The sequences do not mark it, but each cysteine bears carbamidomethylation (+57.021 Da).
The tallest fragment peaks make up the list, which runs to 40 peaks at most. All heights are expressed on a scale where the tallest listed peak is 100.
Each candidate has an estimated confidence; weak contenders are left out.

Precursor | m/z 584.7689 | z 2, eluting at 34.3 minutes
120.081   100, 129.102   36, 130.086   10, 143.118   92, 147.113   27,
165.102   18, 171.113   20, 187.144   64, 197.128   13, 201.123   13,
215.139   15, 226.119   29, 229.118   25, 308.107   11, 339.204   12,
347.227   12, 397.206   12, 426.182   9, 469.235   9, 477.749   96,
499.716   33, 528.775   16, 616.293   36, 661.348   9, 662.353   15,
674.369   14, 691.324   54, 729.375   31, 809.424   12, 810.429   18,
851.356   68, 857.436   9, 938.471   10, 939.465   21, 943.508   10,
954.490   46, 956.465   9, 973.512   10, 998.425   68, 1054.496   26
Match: GIFCNDDSIK
Assignment confidence: firm, 99%
PTMs: only the fixed ones; Molecular formula: C49H77N13O18S; Theoretical neutral mass: 1167.5230 Da; Precursor mass error: +0.2 ppm; Share of listed intensity explained: 49%; Backbone bonds with an ion: 5 of 9; Source protein: Phospholipid phosphatase 1 (Plpp1, Q61469); Species: Mus musculus; Order not fixed by the main ion series: G1-I2, N5-D7, S8-I9
Peak annotations:
147.113	y1 +K
347.227	y3 +SI
691.324	y6 +NDD
851.356	y7 +C
426.182	y7++
998.425	y8 +F
499.716	y8++
171.113	b2 +GI
129.102	y1-H2O
130.086	y1-NH3
143.118	a2
201.123	int(SI)
308.107	int(FC)
120.081	Imm-F

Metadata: Material from Mus musculus was analysed. Sample conditions: material: primary myoblasts; genotype: floxed control (Tnf flox); time: 2 days differentiation; extract: cytoplasmic protein fraction. The protein sample was treated with trypsin for digestion. How were the spectra acquired? On Orbitrap Exploris 480, using HCD.